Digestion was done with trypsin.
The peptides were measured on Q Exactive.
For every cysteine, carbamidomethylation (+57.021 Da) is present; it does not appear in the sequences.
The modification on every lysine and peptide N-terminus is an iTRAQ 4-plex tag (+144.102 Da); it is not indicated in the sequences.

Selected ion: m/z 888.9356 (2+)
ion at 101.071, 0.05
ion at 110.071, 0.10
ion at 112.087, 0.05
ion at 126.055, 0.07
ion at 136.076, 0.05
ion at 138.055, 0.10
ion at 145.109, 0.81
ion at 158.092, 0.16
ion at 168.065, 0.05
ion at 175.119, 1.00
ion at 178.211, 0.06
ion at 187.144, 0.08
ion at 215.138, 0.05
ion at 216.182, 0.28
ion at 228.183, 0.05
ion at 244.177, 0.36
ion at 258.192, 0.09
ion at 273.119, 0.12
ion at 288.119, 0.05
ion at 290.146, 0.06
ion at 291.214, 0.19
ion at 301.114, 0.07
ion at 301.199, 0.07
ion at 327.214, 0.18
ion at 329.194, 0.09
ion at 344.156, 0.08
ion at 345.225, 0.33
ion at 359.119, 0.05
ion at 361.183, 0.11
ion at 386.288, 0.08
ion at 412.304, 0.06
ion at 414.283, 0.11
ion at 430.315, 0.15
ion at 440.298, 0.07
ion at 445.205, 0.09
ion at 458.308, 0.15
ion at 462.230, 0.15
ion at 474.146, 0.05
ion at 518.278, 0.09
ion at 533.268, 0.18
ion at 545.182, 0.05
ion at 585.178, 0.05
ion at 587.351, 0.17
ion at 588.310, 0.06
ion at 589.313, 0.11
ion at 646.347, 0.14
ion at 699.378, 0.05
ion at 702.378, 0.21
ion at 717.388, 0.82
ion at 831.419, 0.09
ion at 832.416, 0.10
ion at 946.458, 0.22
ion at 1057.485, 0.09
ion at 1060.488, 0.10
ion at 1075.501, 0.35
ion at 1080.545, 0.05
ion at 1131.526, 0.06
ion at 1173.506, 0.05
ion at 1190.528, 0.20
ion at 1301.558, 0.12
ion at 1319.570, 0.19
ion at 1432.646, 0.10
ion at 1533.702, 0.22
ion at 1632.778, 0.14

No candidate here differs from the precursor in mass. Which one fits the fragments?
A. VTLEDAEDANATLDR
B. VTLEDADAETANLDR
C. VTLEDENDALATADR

Choice C (VTLEDENDALATADR).

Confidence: firm
Annotated peaks: 112.087 immonium R-NH3 | 145.109 intact tag | 158.092 y1-NH3 | 175.119 y1 | 187.144 TL-CO internal | 215.138 TL internal | 216.182 a1 | 244.177 b1 | 273.119 y2-NH3 | 288.119 TAD internal | 290.146 y2 | 301.114 NDA internal | 327.214 b2-H2O | 344.156 y3-NH3 | 345.225 b2 | 359.119 DEN internal | 361.183 y3 | 430.315 a3 | 440.298 b3-H2O | 445.205 y4-NH3 | 458.308 b3 | 462.230 y4 | 474.146 DEND internal | 533.268 y5 | 587.351 b4 | 646.347 y6 | 699.378 y7-H2O | 702.378 b5 | 717.388 y7 | 831.419 b6 | 832.416 y8 | 946.458 y9 | 1057.485 y10-H2O | 1060.488 b8 | 1075.501 y10 | 1131.526 b9 | 1173.506 y11-NH3 | 1190.528 y11 | 1301.558 y12-H2O | 1319.570 y12 | 1432.646 y13 | 1533.702 y14